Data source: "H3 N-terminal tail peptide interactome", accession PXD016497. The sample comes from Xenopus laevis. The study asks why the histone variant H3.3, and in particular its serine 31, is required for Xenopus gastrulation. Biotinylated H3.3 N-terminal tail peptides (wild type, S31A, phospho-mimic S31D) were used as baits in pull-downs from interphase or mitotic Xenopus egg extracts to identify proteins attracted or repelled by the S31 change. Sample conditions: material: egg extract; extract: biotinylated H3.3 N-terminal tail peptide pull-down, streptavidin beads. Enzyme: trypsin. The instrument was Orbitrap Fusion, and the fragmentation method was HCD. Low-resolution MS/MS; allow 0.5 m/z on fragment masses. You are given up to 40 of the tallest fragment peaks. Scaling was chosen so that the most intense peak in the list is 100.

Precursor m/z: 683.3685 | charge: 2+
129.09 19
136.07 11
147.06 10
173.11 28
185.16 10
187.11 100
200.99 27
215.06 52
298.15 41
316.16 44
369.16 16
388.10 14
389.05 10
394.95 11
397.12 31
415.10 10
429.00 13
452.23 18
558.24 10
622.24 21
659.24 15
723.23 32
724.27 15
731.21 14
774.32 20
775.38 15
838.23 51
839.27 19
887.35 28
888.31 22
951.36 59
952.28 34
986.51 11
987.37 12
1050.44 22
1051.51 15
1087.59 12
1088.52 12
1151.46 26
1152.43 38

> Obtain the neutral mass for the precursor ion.
1364.722 Da, found by subtracting 1.00728 from the m/z and multiplying the difference by 2.

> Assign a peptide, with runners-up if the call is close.
TLTVIDTGIGM(+15.99)TK [0.99]

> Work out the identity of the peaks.
mz,ion
147.06,y1+
394.95,y3+
452.23,y4+
622.24,y6+
723.23,y7+
838.23,y8+
951.36,y9+
1050.44,y10+
1151.46,y11+
215.06,b2+
316.16,b3+
415.10,b4+
129.09,y1-H2O+
298.15,b3-H2O+
397.12,b4-H2O+
187.11,a2+
724.27,y7+ isotope
839.27,y8+ isotope
952.28,y9+ isotope
1051.51,y10+ isotope